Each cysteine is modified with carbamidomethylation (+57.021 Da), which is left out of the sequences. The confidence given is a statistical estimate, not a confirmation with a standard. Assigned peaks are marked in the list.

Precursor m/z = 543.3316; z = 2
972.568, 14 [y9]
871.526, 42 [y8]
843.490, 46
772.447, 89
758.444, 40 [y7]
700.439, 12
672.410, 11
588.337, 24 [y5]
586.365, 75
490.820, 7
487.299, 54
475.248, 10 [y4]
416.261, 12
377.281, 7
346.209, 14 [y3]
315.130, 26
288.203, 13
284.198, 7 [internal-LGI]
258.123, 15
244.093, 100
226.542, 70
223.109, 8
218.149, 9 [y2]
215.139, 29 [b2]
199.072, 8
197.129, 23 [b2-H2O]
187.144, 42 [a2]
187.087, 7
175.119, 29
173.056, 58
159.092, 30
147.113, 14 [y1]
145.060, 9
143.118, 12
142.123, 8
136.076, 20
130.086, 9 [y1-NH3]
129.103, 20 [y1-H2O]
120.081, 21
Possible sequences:
  ITLGILEQAK: weak, 50%
  ITLGLLEQAK: weak, 50%
Leucine and isoleucine cannot be told apart here.
Probable second peptide in the scan: DGAAWVAQLR [z=2] - 173.056 b2, 175.119 y1, 244.093 b3, 288.203 y2, 315.130 b4, 416.261 y3, 487.299 y4, 586.365 y5, 772.447 y6, 843.490 y7

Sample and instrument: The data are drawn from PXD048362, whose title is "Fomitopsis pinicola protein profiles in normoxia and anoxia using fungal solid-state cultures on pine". Material from Fomitopsis pinicola was analysed. The peptides result from digestion with trypsin. Measurements were performed with Orbitrap Exploris 480 as the instrument.